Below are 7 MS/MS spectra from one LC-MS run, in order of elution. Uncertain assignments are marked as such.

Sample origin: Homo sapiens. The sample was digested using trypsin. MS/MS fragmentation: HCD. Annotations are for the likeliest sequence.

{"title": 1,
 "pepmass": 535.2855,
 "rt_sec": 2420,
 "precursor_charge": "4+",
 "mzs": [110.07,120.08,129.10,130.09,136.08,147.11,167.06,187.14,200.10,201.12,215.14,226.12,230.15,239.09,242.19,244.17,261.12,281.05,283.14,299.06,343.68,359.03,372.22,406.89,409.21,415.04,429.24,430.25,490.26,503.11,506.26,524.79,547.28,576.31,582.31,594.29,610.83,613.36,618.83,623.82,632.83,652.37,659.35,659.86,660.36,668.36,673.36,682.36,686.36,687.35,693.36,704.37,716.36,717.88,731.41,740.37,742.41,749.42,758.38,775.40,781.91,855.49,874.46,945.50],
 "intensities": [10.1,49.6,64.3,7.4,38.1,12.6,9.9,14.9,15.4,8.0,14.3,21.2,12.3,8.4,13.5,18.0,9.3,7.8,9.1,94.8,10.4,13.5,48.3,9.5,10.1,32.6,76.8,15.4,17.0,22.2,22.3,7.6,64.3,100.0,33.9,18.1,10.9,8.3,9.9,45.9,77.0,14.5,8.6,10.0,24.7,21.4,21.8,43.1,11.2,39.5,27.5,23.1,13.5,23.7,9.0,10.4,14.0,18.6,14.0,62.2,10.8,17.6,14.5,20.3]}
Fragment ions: y1 = 147.11, y3 = 372.22, y4 = 429.24, y5 = 576.31, y6 = 704.37, y7 = 775.40, b2 = 242.19, b9^2 = 524.79, b10^2 = 582.31, b11^2 = 632.83, b12^2 = 682.36, b13^2 = 717.88, b14^2 = 781.91, y1-18 = 129.10, y1-17 = 130.09, y6-17 = 687.35, y7-17 = 758.38, b11-18^2 = 623.82, b12-18^2 = 673.36, AQ internal = 200.10, TV internal = 201.12, PQ internal = 226.12, GPQ internal = 283.14, H immonium = 110.07, F immonium = 120.08
First choice: LKEGLIHEQDTVAQFGPQK
Match confidence: 99%
Lower-ranked matches: nothing close
Modifications: none
Molecular formula: C95H152N26O30
Protein: Gamma-tubulin complex component 5 (TUBGCP5, Q96RT8)
Protein positions: 855-873

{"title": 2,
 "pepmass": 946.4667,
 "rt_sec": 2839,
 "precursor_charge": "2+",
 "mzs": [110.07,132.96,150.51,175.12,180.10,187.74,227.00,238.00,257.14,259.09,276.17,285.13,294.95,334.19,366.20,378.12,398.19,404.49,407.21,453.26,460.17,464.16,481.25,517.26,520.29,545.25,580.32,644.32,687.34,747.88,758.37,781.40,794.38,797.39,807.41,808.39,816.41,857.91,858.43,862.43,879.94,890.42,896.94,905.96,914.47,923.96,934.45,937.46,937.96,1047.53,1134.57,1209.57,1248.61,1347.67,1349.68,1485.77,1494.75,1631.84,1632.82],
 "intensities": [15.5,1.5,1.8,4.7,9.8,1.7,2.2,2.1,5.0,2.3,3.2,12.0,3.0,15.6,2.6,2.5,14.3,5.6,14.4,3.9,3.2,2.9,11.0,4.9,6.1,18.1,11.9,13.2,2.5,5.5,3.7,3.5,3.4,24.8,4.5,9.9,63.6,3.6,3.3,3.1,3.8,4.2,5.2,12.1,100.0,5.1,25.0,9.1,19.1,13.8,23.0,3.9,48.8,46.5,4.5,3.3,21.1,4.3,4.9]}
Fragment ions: y1 = 175.12, y2 = 276.17, y3 = 407.21, y4 = 520.29, y6 = 797.39, y7 = 934.45, y8 = 1047.53, y9 = 1134.57, y10 = 1248.61, y11 = 1347.67, y12 = 1494.75, y12^2 = 747.88, y13^2 = 816.41, b3 = 398.19, b4 = 545.25, b5 = 644.32, b6 = 758.37, b10 = 1209.57, y13-18^2 = 807.41, b3-64 = 334.19, b4-64 = 481.25, b5-64 = 580.32, b7-64 = 781.40, a4 = 517.26, prec-64^2 = 914.47, prec-18^2 = 937.46, prec-17^2 = 937.96, HF-28 internal = 257.14, HF internal = 285.13, H immonium = 110.07
First choice: LM[+15.9949]HFVNSLHNYIMTR
Match confidence: 99%
Lower-ranked matches: nothing close
Modifications: oxidation on M2
Molecular formula: C84H130N24O22S2
Protein: Gamma-tubulin complex component 5 (TUBGCP5, Q96RT8)
Protein positions: 890-904

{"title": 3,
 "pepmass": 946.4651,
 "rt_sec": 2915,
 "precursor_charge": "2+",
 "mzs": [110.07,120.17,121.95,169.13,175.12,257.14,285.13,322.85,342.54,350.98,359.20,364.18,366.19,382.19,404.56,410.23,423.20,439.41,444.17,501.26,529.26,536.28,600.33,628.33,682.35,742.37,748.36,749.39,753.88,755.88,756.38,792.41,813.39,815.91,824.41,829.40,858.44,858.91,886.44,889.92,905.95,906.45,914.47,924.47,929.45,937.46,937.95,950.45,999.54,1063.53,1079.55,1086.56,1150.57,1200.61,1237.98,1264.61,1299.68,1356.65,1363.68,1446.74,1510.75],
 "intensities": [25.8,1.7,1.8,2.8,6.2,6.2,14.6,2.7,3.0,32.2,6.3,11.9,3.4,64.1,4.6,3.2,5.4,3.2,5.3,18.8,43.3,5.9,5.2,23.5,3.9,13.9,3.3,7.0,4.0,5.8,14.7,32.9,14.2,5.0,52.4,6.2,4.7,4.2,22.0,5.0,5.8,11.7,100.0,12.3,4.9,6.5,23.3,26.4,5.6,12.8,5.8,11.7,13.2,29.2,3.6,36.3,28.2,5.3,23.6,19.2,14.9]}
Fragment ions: y1 = 175.12, y3 = 423.20, y4 = 536.28, y6 = 813.39, y7 = 950.45, y8 = 1063.53, y9 = 1150.57, y10 = 1264.61, y11 = 1363.68, y12 = 1510.75, y12^2 = 755.88, y13^2 = 824.41, y14^2 = 889.92, b3 = 382.19, b4 = 529.26, b5 = 628.33, b6 = 742.37, b7 = 829.40, b9 = 1079.55, b11 = 1356.65, y3-64 = 359.20, y6-64 = 749.39, y8-64 = 999.54, y9-64 = 1086.56, y10-64 = 1200.61, y11-64 = 1299.68, y12-64 = 1446.74, y13-64^2 = 792.41, b3-18 = 364.18, b8-18 = 924.47, a4 = 501.26, a5 = 600.33, prec-64^2 = 914.47, prec-18^2 = 937.46, prec-17^2 = 937.95, HF-28 internal = 257.14, HF internal = 285.13, H immonium = 110.07
First choice: LMHFVNSLHNYIM[+15.9949]TR
Match confidence: 99%
Lower-ranked matches: nothing close
Modifications: oxidation on M13
Molecular formula: C84H130N24O22S2
Protein: Gamma-tubulin complex component 5 (TUBGCP5, Q96RT8)
Protein positions: 890-904

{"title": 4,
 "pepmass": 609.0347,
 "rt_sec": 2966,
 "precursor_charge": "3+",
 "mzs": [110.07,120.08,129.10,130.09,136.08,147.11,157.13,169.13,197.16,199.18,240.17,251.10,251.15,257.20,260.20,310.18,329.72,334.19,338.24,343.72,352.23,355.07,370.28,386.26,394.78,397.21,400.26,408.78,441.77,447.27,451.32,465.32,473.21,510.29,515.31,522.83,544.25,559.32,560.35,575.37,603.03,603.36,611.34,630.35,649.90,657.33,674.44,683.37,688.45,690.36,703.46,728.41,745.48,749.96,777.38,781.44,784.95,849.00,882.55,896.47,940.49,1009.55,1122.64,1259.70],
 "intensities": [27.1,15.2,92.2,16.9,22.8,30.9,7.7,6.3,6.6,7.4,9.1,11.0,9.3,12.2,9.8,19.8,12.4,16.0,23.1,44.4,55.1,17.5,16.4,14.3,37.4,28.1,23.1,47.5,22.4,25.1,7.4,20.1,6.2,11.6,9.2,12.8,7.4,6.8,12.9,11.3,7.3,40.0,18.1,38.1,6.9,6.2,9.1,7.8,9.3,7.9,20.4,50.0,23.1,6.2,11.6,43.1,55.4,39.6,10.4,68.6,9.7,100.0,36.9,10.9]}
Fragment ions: y1 = 147.11, y2 = 310.18, y3 = 397.21, y4 = 510.29, y5 = 611.34, y7 = 781.44, y8 = 896.47, y9 = 1009.55, y10 = 1122.64, y11 = 1259.70, y11^2 = 630.35, y13^2 = 728.41, y14^2 = 784.95, y15^2 = 849.00, b2 = 257.20, b2^2 = 129.10, b3 = 370.28, b6 = 703.46, b6^2 = 352.23, b7^2 = 408.78, b8^2 = 465.32, b9^2 = 522.83, y1-17 = 130.09, b2-17 = 240.17, b6-17^2 = 343.72, b7-17^2 = 400.26, prec-18^3 = 603.03, prec-17^3 = 603.36, SY internal = 251.10, HI internal = 251.15, PVH internal = 334.19, LPVH internal = 447.27, PVHIL internal = 560.35, H immonium = 110.07, Y immonium = 136.08
First choice: KKLPVHILDGLTLSYK
Match confidence: 99%
Lower-ranked matches: nothing close
Modifications: none
Molecular formula: C86H145N21O22
Protein: Gamma-tubulin complex component 5 (TUBGCP5, Q96RT8)
Protein positions: 789-804

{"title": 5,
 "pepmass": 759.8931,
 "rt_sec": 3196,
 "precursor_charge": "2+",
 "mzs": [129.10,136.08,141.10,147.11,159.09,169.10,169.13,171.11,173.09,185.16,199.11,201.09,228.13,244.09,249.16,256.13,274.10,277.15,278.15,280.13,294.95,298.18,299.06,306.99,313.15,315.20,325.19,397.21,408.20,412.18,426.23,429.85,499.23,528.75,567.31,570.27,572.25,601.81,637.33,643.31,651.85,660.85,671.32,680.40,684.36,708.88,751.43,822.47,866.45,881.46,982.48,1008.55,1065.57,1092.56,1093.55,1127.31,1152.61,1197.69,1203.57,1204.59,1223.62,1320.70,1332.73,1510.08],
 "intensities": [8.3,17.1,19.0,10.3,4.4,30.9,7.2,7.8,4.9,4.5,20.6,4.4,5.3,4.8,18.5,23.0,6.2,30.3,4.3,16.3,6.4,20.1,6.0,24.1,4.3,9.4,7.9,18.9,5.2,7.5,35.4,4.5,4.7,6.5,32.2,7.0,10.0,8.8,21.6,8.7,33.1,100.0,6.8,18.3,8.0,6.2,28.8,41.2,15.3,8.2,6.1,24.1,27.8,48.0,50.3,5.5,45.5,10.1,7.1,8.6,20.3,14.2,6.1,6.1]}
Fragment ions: y1 = 147.11, y2 = 278.15, y4 = 572.25, y5 = 671.32, y7 = 881.46, y9 = 1092.56, y12^2 = 708.88, b2 = 199.11, b3 = 298.18, b4 = 426.23, b6 = 637.33, y1-18 = 129.10, y10-17 = 1203.57, b11-17 = 1223.62, a2 = 171.11, PVQ internal = 325.19, Y immonium = 136.08
First choice: TPVQPNPIVYMMK at M+1
Match confidence: 90%
Lower-ranked matches: nothing close
Modifications: none
Molecular formula: C69H112N16O18S2
Protein: NADH dehydrogenase [ubiquinone] 1 beta subcomplex subunit 10 (NDUFB10, O96000)
Protein positions: 17-29
Probable co-eluting peptide: EAPASGWAALGLSYK/2 at m/z 760.89, with b2 = 201.09, y3 = 397.21, y5 = 567.31, y6 = 680.40, y7 = 751.43, y8 = 822.47, y9 = 1008.55, y10 = 1065.57, y11 = 1152.61

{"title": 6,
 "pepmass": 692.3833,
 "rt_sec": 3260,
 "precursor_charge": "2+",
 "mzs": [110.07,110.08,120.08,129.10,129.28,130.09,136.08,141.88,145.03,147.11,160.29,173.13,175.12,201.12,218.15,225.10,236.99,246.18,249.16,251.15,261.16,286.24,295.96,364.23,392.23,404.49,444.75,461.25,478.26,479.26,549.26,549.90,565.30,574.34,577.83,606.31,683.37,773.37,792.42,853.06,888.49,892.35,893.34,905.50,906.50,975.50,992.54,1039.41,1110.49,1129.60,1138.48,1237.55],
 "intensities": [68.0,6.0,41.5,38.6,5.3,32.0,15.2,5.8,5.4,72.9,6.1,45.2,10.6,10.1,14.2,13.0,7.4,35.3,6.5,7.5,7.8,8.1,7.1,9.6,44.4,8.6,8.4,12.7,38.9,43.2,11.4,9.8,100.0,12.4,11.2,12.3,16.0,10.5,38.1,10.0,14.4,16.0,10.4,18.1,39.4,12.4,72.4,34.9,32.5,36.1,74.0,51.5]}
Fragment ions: y1 = 147.11, y2 = 218.15, y4 = 478.26, y5 = 565.30, y7 = 792.42, y8 = 905.50, y9 = 992.54, y10 = 1129.60, b3 = 392.23, b4 = 479.26, b8 = 906.50, y1-18 = 129.10, y1-17 = 130.09, y2-17 = 201.12, y9-17 = 975.50, b4-18 = 461.25, b5-18 = 574.34, b8-18 = 888.49, b8-18^2 = 444.75, a3 = 364.23, prec-18^2 = 683.37, HS internal = 225.10, IH internal = 251.15, H immonium = 110.07, Y immonium = 136.08
First choice: [+42.0106]-VIHSILNSPYAK
Match confidence: 99%
Lower-ranked matches: nothing close
Modifications: acetylation on the N-terminus
Molecular formula: C64H102N16O18

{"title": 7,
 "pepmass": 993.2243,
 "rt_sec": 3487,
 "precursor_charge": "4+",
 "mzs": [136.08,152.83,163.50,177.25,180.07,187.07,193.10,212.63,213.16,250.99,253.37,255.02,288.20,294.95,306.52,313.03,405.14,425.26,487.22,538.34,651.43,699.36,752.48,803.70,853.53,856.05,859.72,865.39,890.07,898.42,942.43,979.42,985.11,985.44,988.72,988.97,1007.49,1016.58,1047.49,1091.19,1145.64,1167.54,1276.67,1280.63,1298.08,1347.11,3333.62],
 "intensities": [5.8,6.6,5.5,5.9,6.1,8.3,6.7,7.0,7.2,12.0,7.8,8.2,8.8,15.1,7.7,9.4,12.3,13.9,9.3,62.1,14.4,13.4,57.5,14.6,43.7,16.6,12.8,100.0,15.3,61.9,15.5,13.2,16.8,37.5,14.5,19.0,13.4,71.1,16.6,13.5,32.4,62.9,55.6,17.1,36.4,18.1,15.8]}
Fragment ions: y2 = 288.20, y3 = 425.26, y4 = 538.34, y5 = 651.43, y6 = 752.48, y7 = 853.53, y8 = 1016.58, y9 = 1145.64, y10 = 1276.67, y17^2 = 1007.49, y28^3 = 1091.19, b4 = 487.22, b6 = 699.36, b18^2 = 1047.49, b21^3 = 803.70, b23^2 = 1298.08, b25^3 = 942.43, b26^3 = 985.44, prec-18^4 = 988.72, prec-17^4 = 988.97, VL internal = 213.16, Y immonium = 136.08
First choice: KDNEVLTNADMENFVHVHAQ[+0.9840]DGEVMEYTTILHLR
Match confidence: 65%
Lower-ranked matches: KDNEVLTNADMENFVHVHAQDGEVMEYTTILHLR at M+1 20%; something unlisted 15%
Protein: Leucine-rich repeats and immunoglobulin-like domains protein 1 (LRIG1, Q96JA1)
Protein positions: 532-565